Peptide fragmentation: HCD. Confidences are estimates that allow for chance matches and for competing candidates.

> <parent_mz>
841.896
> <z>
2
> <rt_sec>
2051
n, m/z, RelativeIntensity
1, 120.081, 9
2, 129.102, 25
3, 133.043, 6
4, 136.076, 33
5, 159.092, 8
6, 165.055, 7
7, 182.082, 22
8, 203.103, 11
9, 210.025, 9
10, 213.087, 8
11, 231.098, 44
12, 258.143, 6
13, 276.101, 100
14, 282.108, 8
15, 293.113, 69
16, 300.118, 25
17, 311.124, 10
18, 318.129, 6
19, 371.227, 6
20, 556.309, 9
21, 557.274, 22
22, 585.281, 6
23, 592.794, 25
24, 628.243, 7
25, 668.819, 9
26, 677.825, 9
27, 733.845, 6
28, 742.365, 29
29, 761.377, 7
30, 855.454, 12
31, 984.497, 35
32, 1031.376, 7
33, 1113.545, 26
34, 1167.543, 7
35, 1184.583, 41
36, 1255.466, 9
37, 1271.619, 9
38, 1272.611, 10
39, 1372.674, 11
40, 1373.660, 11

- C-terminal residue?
  Tyrosine [Y].

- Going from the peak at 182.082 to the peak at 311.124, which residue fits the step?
  The peaks are 129.042 apart, matching glutamate (E) with residue mass 129.043.

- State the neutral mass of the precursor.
  Result 1681.777 Da; calc: (m/z − 1.00728) × 2.

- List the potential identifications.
  KELNAGELEEASTEY (firm, 99%)

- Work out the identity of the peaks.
  136.076 → immonium Y
182.082 → y1
203.103 → TE-CO internal
213.087 → TE-H2O internal
231.098 → TE internal
258.143 → b2
293.113 → y2-H2O
300.118 → STE-H2O internal
311.124 → y2
318.129 → STE internal
371.227 → b3
556.309 → b5
557.274 → b10++
592.794 → b11++
677.825 → b13-H2O++
742.365 → b7
855.454 → b8
984.497 → b9
1113.545 → b10
1167.543 → b11-NH3
1184.583 → b11
1271.619 → b12
1372.674 → b13

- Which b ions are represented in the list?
  b2, b3, b5, b7, b8, b9, b10, b11, b12 and b13.

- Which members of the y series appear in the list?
  y1 and y2.